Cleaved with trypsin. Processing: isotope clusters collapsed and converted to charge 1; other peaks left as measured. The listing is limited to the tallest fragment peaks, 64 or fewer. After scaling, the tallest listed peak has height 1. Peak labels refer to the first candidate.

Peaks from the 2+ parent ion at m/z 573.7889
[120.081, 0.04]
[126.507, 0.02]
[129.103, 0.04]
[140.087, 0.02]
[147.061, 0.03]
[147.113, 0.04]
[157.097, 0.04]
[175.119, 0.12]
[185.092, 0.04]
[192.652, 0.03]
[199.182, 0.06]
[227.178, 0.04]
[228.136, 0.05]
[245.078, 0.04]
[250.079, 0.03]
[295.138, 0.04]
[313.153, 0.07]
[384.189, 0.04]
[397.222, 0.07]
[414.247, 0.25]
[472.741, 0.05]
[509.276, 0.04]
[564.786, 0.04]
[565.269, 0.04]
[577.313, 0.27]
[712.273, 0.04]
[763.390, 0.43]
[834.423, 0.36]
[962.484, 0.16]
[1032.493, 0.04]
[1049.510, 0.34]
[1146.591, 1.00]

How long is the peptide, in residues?
Length: 10 residues.

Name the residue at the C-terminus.
Arginine, i.e. R.

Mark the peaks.
157.097 is a2; 175.119 is y1; 185.092 is b2; 295.138 is b3-H2O; 313.153 is b3; 384.189 is b4; 397.222 is y4-NH3; 414.247 is y4; 564.786 is parent-H2O 2+; 565.269 is parent-NH3 2+; 577.313 is y5; 763.390 is y6; 834.423 is y7; 962.484 is y8; 1032.493 is y9-NH3; 1049.510 is y9

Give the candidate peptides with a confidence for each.
#1 PSQAWYPAAR	confident

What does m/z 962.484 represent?
Assignment for m/z 962.484: y8, i.e. the last 8 residues (QAWYPAAR), charge 1+.

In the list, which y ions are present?
y1, y4, y5, y6, y7, y8 and y9.

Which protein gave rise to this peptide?
Charged multivesicular body protein 7 isoform X1 (LOC113492259, A0A7E5VB27, Trichoplusia ni), residues 484 to 493; it is shared, with other genes numbering 1.

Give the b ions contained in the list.
b2, b3 and b4.